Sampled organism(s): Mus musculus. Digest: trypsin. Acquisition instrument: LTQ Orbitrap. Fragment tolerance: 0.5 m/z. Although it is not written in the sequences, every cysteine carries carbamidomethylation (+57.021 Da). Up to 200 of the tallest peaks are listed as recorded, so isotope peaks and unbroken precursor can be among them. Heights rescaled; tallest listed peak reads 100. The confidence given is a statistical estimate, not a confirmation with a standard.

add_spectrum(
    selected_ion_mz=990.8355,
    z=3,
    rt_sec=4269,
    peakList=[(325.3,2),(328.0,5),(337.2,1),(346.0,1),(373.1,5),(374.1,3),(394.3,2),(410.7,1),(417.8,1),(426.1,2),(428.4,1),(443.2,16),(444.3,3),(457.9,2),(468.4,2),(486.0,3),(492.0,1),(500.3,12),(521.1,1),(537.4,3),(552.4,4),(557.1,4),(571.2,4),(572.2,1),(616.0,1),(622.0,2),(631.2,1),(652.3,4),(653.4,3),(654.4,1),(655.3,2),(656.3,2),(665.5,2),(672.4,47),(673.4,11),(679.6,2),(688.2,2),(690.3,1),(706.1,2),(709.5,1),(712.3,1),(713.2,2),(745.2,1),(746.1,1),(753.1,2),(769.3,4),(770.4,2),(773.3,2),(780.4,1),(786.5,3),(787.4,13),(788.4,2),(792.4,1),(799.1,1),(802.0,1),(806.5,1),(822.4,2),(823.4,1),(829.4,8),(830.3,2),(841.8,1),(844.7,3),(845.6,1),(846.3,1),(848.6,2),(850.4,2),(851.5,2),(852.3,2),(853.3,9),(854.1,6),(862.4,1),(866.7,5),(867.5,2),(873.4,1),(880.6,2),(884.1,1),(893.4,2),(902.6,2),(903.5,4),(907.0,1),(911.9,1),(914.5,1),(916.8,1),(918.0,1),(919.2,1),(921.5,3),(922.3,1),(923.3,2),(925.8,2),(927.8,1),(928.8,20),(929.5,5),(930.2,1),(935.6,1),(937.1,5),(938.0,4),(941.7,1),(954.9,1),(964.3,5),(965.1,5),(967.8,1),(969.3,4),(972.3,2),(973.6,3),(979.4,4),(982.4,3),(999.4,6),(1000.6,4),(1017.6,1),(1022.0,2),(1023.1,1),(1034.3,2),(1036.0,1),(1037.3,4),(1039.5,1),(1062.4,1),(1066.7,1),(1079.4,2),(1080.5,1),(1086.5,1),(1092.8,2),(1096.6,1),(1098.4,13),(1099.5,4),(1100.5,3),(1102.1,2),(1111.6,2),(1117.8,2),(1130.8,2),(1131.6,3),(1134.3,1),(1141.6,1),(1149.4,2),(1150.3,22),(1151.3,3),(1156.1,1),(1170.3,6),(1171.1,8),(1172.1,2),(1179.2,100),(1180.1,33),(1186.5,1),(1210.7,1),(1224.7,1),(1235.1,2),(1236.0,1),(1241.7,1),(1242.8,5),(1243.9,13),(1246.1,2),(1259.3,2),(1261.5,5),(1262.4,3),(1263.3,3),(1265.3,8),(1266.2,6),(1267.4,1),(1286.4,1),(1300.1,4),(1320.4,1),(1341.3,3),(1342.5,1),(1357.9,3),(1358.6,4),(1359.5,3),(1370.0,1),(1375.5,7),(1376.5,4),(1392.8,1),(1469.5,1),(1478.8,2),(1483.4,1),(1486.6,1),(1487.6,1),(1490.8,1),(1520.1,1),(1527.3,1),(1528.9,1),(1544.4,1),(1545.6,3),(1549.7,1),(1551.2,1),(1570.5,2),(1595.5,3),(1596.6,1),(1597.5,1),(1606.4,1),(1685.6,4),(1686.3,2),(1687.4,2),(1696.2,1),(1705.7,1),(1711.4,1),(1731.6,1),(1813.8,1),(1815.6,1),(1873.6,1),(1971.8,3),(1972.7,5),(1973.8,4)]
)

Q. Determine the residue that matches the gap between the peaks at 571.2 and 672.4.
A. A difference of 101.2 is observed; it matches threonine (T), residue mass 101.0.

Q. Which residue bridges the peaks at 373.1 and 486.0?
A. Measured gap 112.9 versus residue mass 113.1: a match to leucine or isoleucine (L/I).

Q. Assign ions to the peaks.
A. y(4) 443.2; y(5) 571.2; y(6) 672.4; y(7) 787.4; y(9) 999.4; y(9)²⁺ 500.3; y(10) 1098.4; y(11) 1261.5; y(12) 1375.5; y(14) 1545.6; y(15)²⁺ 853.3; y(20)²⁺ 1102.1; y(22)²⁺ 1179.2; y(23)³⁺ 829.4; y(25)³⁺ 928.8; b(3) 373.1; b(4) 486.0; b(13)²⁺ 713.2; b(17)²⁺ 937.1; b(18) 1971.8; b(21)²⁺ 1150.3; y(6)-NH3 655.3; y(7)-H2O 769.3; y(9)-NH3 982.4; y(12)-NH3 1358.6; y(4) 13C 444.3; y(5) 13C 572.2; y(6) 13C 673.4; y(7)-H2O 13C 770.4; y(7) 13C 788.4; y(9) 13C 1000.6; y(10) 13C 1099.5; y(11) 13C 1262.4; y(12)-NH3 13C 1359.5; y(12) 13C 1376.5

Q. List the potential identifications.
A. GEWIKPGAVVIDCGINYVPDDTKPNGR
ID confidence: 0.99
Alternative assignments: none

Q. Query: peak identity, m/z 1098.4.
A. That's y(10) at m/z 1098.4, in other words the last 10 residues (VPDDTKPNGR), charge 1+.